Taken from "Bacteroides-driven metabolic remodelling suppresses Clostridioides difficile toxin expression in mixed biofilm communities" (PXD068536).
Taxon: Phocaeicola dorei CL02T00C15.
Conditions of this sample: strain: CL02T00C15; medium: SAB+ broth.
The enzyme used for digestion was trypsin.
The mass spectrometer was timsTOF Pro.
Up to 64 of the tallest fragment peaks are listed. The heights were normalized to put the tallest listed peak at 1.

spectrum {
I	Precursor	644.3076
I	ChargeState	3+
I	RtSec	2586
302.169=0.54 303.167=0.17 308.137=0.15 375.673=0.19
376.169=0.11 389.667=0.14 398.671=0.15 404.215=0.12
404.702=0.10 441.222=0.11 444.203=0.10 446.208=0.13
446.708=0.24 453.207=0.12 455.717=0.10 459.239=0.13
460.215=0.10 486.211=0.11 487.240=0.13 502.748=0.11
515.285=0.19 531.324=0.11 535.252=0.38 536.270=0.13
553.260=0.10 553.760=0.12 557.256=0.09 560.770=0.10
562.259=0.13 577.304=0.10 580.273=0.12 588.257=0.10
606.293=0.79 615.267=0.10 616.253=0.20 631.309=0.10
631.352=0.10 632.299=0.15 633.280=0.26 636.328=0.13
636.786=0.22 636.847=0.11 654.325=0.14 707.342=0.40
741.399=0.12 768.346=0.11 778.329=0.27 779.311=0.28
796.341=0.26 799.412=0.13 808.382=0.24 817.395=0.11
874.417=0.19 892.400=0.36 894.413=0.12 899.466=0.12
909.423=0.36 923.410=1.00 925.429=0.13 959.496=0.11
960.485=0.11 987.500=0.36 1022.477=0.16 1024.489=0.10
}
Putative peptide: QYGHFYLVDTTAMDAAK, probability 0.99
Modified residues: none
Calculated monoisotopic mass: 1929.8931 Da
Bonds covered: 10 of 16
Neutral mass: 1929.901 Da
Marked peaks: 404.22: y4, 535.25: y5, 606.29: y6, 707.34: y7, 808.38: y8, 404.70: y8++, 923.41: y9, 1022.48: y10, 486.21: b4, 633.28: b5, 796.34: b6, 398.67: b6++, 909.42: b7, 562.26: b9++, 453.21: y9-H2O++, 502.75: y10-H2O++, 615.27: b5-H2O, 616.25: b5-NH3, 308.14: b5-H2O++, 778.33: b6-H2O, 779.31: b6-NH3, 389.67: b6-H2O++, 892.40: b7-NH3, 446.21: b7-H2O++, 446.71: b7-NH3++, 553.26: b9-H2O++, 553.76: b9-NH3++, 768.35: a6